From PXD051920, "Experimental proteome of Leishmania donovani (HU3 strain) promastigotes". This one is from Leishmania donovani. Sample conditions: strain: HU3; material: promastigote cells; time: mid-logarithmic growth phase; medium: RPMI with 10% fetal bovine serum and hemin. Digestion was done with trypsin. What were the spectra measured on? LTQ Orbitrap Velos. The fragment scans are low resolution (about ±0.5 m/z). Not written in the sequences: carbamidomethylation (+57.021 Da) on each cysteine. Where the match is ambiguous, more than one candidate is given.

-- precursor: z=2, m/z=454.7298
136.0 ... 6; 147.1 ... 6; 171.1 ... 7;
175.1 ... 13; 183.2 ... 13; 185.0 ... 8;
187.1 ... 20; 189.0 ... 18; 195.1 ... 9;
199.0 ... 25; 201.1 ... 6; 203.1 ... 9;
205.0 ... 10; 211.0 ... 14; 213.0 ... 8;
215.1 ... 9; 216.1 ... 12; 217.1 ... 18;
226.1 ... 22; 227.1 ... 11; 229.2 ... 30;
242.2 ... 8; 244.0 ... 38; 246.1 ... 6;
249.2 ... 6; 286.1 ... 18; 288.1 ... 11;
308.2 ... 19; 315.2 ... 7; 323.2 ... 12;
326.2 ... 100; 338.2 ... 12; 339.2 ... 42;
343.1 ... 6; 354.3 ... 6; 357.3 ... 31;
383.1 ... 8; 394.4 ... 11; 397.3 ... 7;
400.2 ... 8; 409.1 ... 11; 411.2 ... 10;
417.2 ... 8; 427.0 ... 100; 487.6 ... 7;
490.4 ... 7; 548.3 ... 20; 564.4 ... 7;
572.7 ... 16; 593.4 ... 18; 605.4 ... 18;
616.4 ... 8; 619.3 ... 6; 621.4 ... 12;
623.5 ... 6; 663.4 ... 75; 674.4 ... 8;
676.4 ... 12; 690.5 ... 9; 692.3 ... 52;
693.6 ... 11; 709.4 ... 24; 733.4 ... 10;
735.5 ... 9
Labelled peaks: 175.1 (y1); 288.1 (y2); 548.3 (y4); 605.4 (y5); 692.3 (y6); 397.3 (y7++); 217.1 (b2); 621.4 (b6); 674.4 (y6-H2O); 199.0 (b2-H2O); 286.1 (b3-H2O); 343.1 (b4-H2O); 189.0 (a2); 136.0 (Imm-Y)
Likeliest peptide: DTSGPYLR
Conf.: almost certain, 99%
Other candidates: none in contention
Modified residues: none; Formula: C39H61N11O14; Precursor mass error: +5.6 ppm; Cleavages seen: 6 of 7; Protein: Serine-threonine kinase receptor-associated protein (CGC20_32750, A0A3Q8IHK6); Neutral mass: 907.445 Da